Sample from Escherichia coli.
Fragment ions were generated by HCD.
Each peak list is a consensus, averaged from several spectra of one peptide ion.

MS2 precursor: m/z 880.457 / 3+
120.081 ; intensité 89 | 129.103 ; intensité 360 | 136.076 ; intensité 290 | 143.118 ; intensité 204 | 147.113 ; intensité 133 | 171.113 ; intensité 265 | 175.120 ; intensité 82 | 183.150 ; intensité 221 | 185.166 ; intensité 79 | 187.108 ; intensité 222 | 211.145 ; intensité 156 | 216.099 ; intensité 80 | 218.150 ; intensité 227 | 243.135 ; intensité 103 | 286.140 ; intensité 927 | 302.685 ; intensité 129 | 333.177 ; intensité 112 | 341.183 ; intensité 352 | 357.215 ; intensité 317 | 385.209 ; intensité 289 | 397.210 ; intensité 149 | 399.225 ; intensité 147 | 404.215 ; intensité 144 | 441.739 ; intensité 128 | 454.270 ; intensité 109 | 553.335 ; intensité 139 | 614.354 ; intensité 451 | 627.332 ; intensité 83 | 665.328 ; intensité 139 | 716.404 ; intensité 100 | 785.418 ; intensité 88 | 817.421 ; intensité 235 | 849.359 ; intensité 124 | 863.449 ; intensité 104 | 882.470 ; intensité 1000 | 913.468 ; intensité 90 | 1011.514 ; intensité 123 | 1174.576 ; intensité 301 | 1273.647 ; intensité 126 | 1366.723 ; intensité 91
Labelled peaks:
* 147.11 = y1 +K
* 218.15 = y2 +A
* 333.18 = y3 +D
* 404.22 = y4 +A
* 614.35 = y6 +PL
* 785.42 = y8 +GN
* 882.47 = y9 +P
* 441.74 = y9 2+
* 1011.51 = y10 +E
* 1174.58 = y11 +Y
* 1273.65 = y12 +V
* 171.11 = b2 +VA
* 286.14 = b3 +D
* 385.21 = b4 +V
* 627.33 = b6 +IE
* 913.47 = b9 +SQA
* 1366.72 = b13
* 129.10 = y1-H2O
* 143.12 = a2
* 357.22 = a4
* 183.15 = internal PL-CO
* 211.15 = internal PL
* 216.10 = internal SQ
* 243.14 = internal IE
* 341.18 = internal PDK
* 397.21 = internal PLAD
* 399.23 = internal ADVI
* 454.27 = internal PDKL
* 553.34 = internal PDKLV
* 716.40 = internal PDKLVY
* 136.08 = immonium Y
Potential peptides: {"VADVIESQAPDKLVYEPGNPLADAK": "confident"}
Modified residues: none | Elemental formula: C117H187N29O40 | Matched intensity: 86% | Bond coverage: 15 of 24 | Taxon: Escherichia coli | Residues the ladder does not order: V1-A2, I5-E6, S7-A9, P10-L13, G18-N19, P20-L21